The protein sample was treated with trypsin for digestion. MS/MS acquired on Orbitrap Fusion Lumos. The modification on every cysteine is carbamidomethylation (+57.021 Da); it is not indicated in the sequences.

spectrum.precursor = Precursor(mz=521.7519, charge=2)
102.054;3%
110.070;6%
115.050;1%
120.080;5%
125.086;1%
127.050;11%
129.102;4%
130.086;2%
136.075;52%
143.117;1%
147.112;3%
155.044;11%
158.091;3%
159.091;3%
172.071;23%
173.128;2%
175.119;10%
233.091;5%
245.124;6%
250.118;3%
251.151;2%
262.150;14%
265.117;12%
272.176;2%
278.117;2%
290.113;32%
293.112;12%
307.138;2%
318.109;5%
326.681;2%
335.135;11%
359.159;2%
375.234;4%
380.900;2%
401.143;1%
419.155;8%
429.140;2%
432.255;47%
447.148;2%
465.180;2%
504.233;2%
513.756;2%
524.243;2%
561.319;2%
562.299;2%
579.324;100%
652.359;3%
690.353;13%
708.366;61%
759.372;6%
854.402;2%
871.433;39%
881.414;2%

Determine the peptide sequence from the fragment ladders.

The precursor, m/z 521.7519 with charge state 2+, has neutral mass 1041.489 Da.

Beginning at water plus a proton (19.018), read the y ions from the C-terminus:
y1 175.119: +156.101 = R
y2 262.150: +87.031 = S
y3 375.234: +113.084 = L/I
y4 432.255: +57.021 = G
y5 579.324: +147.069 = F
y6 708.366: +129.042 = E
y7 871.433: +163.067 = Y
Gap from the last y ion to MH+: 171.06 = perhaps G + N (order unknown)

Series: b; read from: N-terminus; start: a proton (1.007):
b2 172.071: +171.064 = perhaps G + N (order unknown)
b3 335.135: +163.064 = Y

So far the sequence reads {171.064}YEFGLSR, with masses in place of the unread parts. Each L may be isoleucine.

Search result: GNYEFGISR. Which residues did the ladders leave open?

171.064 Da is GN, whose residues add up to 171.064.
Peptide mass: 1041.488 Da (calculated).

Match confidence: almost certain, 99%
Explained peaks:
102.054	E immonium
120.080	F immonium
136.075	Y immonium
155.044	b2-NH3
158.091	y1-NH3
172.071	b2
175.119	y1
245.124	y2-NH3
262.150	y2
265.117	int YE-CO
293.112	int YE
307.138	a3
318.109	b3-NH3
335.135	b3
375.234	y3
432.255	y4
447.148	b4-NH3
561.319	y5-H2O
562.299	y5-NH3
579.324	y5
690.353	y6-H2O
708.366	y6
854.402	y7-NH3
871.433	y7